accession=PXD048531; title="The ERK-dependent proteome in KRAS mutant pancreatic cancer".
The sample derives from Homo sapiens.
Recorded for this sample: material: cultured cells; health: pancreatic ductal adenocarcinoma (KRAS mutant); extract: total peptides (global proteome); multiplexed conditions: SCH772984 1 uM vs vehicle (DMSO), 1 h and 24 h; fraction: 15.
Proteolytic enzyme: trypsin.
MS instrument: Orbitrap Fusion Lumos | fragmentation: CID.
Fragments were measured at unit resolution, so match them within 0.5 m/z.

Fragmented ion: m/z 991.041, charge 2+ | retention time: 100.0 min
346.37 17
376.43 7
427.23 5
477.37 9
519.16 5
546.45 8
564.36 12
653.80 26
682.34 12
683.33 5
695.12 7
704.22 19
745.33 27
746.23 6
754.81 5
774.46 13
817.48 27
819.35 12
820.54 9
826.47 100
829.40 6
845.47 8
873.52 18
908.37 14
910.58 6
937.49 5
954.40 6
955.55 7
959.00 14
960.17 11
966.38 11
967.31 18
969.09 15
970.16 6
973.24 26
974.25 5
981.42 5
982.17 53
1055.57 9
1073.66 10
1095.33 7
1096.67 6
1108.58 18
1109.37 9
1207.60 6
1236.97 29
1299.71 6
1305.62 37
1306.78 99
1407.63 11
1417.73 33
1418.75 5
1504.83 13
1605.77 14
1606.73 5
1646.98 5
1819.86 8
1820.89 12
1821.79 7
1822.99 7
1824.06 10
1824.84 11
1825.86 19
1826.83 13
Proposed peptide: [+304.2071]-ATSPLVSLYPALEC[+57.0215]R (confidence 0.99)
Mods: a TMTpro tag on the N-terminus and carbamidomethylation on C14; Elemental formula: C82[13C]7H146N20[15N]2O26S; Calculated mass: 1980.0675 Da; Source protein: OTU domain-containing protein 5 (OTUD5, Q96G74); Position in protein: 506-520; Taxon: Homo sapiens; Precursor neutral mass: 1980.067 Da
Marked peaks: b1 = 376.43, b2 = 477.37, b3-H2O = 546.45, b3 = 564.36, y6 = 745.33, y6 13C = 746.23, b5 = 774.46, a6 = 845.47, b6 = 873.52, y7 = 908.37, prec-H2O^2+ = 982.17, b8-H2O = 1055.57, b8 = 1073.66, y9 = 1108.58, y10 = 1207.60, y12 = 1417.73, y12 13C = 1418.75, y13 = 1504.83, y14 = 1605.77, y14 13C = 1606.73, b13 = 1646.98